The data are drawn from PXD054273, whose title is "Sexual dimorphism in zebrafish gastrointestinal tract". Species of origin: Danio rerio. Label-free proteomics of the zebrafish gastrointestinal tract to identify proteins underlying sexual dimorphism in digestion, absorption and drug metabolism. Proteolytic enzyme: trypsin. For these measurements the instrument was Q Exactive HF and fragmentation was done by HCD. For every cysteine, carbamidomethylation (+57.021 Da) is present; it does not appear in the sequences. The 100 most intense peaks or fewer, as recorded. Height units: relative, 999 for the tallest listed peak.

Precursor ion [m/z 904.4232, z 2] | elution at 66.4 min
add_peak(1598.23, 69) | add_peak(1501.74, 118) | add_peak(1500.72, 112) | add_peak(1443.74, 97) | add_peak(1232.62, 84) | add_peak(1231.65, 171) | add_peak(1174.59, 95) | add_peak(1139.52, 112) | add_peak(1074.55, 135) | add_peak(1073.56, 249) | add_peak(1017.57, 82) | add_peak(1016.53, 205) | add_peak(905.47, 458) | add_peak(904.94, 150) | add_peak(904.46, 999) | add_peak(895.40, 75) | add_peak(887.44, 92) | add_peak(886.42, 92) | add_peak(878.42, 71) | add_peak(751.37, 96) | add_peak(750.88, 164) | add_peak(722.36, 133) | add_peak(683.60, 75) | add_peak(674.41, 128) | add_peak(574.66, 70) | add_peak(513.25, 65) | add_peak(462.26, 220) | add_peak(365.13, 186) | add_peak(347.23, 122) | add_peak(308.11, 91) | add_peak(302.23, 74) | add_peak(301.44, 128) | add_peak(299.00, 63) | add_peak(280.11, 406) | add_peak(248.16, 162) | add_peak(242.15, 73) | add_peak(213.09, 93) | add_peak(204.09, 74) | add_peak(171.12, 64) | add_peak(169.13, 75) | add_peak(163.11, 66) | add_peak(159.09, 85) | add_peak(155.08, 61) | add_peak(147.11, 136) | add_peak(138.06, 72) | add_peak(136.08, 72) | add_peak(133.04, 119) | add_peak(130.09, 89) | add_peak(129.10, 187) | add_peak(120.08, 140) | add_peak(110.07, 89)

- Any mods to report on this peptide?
  No, none to report.

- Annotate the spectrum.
  y1 +K at 147.11 | y2 +T at 248.16 | y3 +V at 347.23 | y4 +D at 462.26 | y6 +LV at 674.41 | y9 +PNM at 1016.53 | y10 +G at 1073.56 | y11 +T at 1174.59 | y12 +G at 1231.65 | y14 +PD at 1443.74 | y14^2 at 722.36 | y15 +G at 1500.72 | y15^2 at 750.88 | b2 +CF at 308.11 | b3 +G at 365.13 | y1-18 at 129.10 | y1-17 at 130.09 | a1 at 133.04 | a2 at 280.11 | parent-18^2 at 895.40 | int GP at 155.08 | int PD at 213.09 | imm(F) at 120.08 | y15^2+i at 751.37 | y15+i at 1501.74

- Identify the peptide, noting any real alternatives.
    CFGPDGTGPNMLVDVTK (prob. 99%)

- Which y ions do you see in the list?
  y1, y2, y3, y4, y6, y9, y10, y11, y12, y14 and y15.

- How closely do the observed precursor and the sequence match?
  Against the calculated m/z of 904.4213, the error is +2.1 ppm.